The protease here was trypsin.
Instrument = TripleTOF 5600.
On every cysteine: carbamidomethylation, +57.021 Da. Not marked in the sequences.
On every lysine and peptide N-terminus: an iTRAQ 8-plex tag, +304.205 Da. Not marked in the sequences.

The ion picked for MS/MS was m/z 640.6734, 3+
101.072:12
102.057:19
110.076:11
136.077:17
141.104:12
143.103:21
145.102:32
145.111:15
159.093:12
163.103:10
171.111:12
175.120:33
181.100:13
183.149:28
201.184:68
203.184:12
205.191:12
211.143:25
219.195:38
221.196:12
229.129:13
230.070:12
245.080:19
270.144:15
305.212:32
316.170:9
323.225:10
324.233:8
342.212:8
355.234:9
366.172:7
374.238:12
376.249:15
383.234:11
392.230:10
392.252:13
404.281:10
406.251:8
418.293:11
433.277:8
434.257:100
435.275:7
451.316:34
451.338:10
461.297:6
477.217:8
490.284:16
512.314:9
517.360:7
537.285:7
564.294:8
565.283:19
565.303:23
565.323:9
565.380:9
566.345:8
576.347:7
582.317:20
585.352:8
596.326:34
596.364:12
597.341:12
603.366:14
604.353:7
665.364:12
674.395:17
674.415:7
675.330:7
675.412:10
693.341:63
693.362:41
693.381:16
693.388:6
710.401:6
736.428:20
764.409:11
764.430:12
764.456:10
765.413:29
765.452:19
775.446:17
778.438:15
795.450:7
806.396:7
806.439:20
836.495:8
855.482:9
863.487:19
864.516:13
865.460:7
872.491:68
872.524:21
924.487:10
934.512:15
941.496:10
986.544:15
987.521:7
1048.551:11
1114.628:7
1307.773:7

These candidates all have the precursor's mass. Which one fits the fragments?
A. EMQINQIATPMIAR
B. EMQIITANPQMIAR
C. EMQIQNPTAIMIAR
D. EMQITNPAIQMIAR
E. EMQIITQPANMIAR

C = EMQIQNPTAIMIAR.

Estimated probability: 99%
Fragment ions: 101.072 [imm Q], 102.057 [imm E], 175.120 [y1], 229.129 [y2-NH3], 270.144 [internal-PTA], 305.212 [cleaved tag], 316.170 [internal-AIM], 342.212 [y3-NH3], 434.257 [b1], 490.284 [y4], 565.303 [b2], 603.366 [y5], 665.364 [a3], 674.395 [y6], 693.362 [b3], 775.446 [y7], 806.439 [b4], 855.482 [y8-NH3], 872.491 [y8], 934.512 [b5], 986.544 [y9], 1048.551 [b6]